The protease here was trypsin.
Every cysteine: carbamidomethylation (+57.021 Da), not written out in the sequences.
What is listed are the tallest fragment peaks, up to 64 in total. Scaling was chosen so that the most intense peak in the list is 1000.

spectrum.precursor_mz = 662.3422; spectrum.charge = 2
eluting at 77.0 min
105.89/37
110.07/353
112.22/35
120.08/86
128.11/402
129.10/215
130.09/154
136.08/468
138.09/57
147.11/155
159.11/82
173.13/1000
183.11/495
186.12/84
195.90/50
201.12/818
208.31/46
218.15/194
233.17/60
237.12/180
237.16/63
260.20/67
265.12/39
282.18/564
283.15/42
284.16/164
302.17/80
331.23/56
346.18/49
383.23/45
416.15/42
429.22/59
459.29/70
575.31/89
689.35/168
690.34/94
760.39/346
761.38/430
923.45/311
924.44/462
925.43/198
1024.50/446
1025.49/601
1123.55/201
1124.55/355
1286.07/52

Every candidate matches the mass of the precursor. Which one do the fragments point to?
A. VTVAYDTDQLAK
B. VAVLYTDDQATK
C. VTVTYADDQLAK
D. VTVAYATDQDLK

C
Totals of matched b and y ions: 7 for A, 1 for B, 9 for C and 5 for D.

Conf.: 99%
Assignments: 173.13 is a2 | 201.12 is b2 | 282.18 is b3-18 | 183.11 is b2-18 | 136.08 is immonium Y | 1024.50 is y9 | 760.39 is y7 | 923.45 is y8 | 129.10 is y1-18 | 218.15 is y2 | 237.12 is internal TY-28 | 689.35 is y6 | 284.16 is internal TVT-18 | 147.11 is y1 | 130.09 is y1-17 | 302.17 is internal TVT | 459.29 is y4 | 331.23 is y3 | 383.23 is b4-18 | 265.12 is internal TY